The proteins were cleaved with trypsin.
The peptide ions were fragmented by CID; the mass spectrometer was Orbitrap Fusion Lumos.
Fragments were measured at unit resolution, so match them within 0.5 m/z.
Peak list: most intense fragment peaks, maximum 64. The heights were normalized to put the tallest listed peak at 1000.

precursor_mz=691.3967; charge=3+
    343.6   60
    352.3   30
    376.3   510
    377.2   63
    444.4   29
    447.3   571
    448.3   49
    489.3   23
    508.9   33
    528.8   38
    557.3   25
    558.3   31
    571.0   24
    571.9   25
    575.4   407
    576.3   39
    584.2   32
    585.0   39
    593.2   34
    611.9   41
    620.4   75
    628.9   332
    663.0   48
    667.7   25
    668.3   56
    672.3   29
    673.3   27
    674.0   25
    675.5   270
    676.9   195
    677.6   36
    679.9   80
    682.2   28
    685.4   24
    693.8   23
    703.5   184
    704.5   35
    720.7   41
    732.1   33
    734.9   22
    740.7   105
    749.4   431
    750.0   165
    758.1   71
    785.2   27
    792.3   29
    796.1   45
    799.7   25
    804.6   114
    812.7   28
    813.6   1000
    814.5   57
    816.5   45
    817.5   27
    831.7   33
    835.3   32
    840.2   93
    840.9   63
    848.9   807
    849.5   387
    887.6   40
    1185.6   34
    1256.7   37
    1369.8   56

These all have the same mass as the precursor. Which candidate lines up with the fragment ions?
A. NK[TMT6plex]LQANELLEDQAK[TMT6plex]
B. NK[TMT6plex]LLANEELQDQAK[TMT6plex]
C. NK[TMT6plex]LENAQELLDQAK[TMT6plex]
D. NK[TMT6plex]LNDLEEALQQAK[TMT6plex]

Answer: D

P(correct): 0.99
Identified fragments:
m/z 376.3: y1
m/z 447.3: y2
m/z 575.4: y3
m/z 703.5: y4
m/z 352.3: y4++
m/z 816.5: y5
m/z 887.6: y6
m/z 508.9: y7++
m/z 528.8: b7++
m/z 1185.6: b8
m/z 1256.7: b9
m/z 628.9: b9++
m/z 1369.8: b10
m/z 749.4: b11++
m/z 813.6: b12++
m/z 848.9: b13++
m/z 740.7: b11-H2O++
m/z 804.6: b12-H2O++
m/z 840.2: b13-H2O++
m/z 676.9: b10-NH3++ or b10-H2O++
m/z 377.2: y1 M+1
m/z 448.3: y2 M+1
m/z 576.3: y3 M+1
m/z 704.5: y4 M+1
m/z 817.5: y5 M+1